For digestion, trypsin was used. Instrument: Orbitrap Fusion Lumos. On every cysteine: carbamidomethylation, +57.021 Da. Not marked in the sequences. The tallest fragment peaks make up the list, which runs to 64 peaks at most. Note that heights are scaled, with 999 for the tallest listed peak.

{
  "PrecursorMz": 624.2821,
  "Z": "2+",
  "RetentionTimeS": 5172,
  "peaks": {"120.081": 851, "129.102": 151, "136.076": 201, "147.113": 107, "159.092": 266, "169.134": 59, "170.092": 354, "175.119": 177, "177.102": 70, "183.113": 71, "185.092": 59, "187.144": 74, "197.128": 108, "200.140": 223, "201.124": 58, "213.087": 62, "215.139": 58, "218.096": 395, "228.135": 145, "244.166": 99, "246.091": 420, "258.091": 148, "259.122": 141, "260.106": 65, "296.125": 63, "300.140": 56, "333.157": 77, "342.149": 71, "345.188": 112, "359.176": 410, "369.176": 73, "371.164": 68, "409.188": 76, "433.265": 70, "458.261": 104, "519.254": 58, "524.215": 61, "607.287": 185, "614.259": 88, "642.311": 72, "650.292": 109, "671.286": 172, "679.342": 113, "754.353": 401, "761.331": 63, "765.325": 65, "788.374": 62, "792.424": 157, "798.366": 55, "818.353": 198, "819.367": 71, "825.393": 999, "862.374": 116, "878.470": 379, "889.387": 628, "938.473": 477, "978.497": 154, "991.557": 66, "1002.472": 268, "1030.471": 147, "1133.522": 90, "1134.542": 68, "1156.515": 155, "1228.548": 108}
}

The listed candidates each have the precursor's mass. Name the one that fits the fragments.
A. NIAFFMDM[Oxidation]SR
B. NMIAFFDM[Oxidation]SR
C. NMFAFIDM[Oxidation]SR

Candidate B, NMIAFFDM[Oxidation]SR. Series b and y, matched ions: 5 for A, 10 for B and 6 for C.

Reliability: 0.99
Peaks accounted for:
- 120.081: immonium F
- 175.119: y1
- 218.096: a2
- 246.091: b2
- 342.149: b3-NH3
- 345.188: y3-CH4SO
- 359.176: b3
- 409.188: y3
- 524.215: y4
- 607.287: y5-CH4SO
- 671.286: y5
- 754.353: y6-CH4SO
- 818.353: y6
- 825.393: y7-CH4SO
- 889.387: y7
- 938.473: y8-CH4SO
- 1002.472: y8
- 1133.522: y9